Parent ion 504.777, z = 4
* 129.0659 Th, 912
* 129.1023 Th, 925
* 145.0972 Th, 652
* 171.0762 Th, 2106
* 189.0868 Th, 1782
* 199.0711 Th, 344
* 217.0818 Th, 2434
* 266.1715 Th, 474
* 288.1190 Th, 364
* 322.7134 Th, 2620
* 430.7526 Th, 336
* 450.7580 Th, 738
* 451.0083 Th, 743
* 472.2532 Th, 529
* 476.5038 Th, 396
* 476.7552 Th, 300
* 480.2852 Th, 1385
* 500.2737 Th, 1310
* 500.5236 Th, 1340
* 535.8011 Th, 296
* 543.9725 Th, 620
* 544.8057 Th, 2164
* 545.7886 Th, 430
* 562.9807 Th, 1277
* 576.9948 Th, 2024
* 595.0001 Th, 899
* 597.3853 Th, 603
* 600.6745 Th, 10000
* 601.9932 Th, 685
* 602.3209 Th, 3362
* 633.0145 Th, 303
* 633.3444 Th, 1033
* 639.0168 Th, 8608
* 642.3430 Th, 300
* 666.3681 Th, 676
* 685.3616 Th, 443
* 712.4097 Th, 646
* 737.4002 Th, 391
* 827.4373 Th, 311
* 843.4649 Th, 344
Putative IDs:
* TDAVRAAKDEVSESRRLL - 99%
Mods: none; Molecular formula: C83H146N28O30; Cleavages seen: 11 of 17; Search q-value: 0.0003; Precursor neutral mass: 2015.079 Da
Peaks accounted for:
189.09: a2
199.07: b2-H2O
217.08: b2
288.12: b3
322.71: y5^2+
430.75: y7^2+
450.76: y16^4+
451.01: y16^4+ isotope
480.29: y8^2+
500.27: precursor-H2O^4+
500.52: precursor-NH3^4+
535.80: y9-H2O^2+
543.97: y14^3+
544.81: y9^2+
576.99: y15^3+
600.67: y16^3+
602.32: y10^2+
639.02: y17^3+
666.37: y11^2+
685.36: b7
737.40: y13^2+
843.46: y7-NH3

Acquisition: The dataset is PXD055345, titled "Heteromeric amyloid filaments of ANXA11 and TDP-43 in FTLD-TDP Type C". The sample derives from Homo sapiens. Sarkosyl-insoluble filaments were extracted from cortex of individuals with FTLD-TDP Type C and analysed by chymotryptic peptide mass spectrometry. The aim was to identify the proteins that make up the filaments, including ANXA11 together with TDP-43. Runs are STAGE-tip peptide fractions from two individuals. Recorded for this sample: material: prefrontal cortex, sarkosyl-insoluble filament extract; clinical group: FTLD-TDP type C; extract: sarkosyl-insoluble, chymotrypsin digest; fraction: 3. The digesting enzyme was chymotrypsin. Fragmentation by HCD; spectra measured on Q Exactive Plus.